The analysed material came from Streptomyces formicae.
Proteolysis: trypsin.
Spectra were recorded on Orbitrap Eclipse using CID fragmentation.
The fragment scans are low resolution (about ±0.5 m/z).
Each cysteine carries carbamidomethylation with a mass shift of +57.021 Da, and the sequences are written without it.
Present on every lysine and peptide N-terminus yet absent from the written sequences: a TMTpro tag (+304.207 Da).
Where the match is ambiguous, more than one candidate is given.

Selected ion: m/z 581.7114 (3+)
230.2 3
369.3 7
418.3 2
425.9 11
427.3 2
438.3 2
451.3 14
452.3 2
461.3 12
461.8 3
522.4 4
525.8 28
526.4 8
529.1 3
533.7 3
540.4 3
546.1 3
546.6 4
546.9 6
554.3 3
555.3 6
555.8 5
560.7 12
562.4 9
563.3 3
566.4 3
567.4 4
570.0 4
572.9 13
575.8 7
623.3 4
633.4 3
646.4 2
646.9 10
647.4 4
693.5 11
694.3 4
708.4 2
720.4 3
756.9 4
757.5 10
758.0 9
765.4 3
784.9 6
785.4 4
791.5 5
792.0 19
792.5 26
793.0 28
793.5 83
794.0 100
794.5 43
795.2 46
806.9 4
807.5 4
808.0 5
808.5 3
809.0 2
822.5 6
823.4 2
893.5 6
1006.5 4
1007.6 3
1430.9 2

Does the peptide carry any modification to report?
No, none to report.

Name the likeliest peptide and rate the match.
KLAELEK [secure]

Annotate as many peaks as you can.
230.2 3 none
369.3 7 b1++
418.3 2 none
425.9 11 b2++
427.3 2 none
438.3 2 none
451.3 14 y1+
452.3 2 y1+ isotope
461.3 12 b3++
461.8 3 none
522.4 4 none
525.8 28 b4++
526.4 8 none
529.1 3 none
533.7 3 none
540.4 3 none
546.1 3 none
546.6 4 none
546.9 6 none
554.3 3 none
555.3 6 none
555.8 5 none
560.7 12 none
562.4 9 y2-H2O+
563.3 3 none
566.4 3 none
567.4 4 none
570.0 4 none
572.9 13 none
575.8 7 none
623.3 4 none
633.4 3 none
646.4 2 none
646.9 10 b6++
647.4 4 none
693.5 11 y3+
694.3 4 y3+ isotope
708.4 2 none
720.4 3 none
756.9 4 none
757.5 10 none
758.0 9 none
765.4 3 none
784.9 6 none
785.4 4 none
791.5 5 none
792.0 19 none
792.5 26 none
793.0 28 none
793.5 83 none
794.0 100 none
794.5 43 none
795.2 46 none
806.9 4 none
807.5 4 none
808.0 5 none
808.5 3 none
809.0 2 none
822.5 6 y4+
823.4 2 y4+ isotope
893.5 6 y5+
1006.5 4 y6+
1007.6 3 none
1430.9 2 none

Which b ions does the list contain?
b1, b2, b3, b4 and b6.

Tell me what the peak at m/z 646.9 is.
For m/z 646.9, the assignment is b6++: the first 6 residues (KLAELE), charge 2+.

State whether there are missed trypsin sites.
It contains 1, located after K1.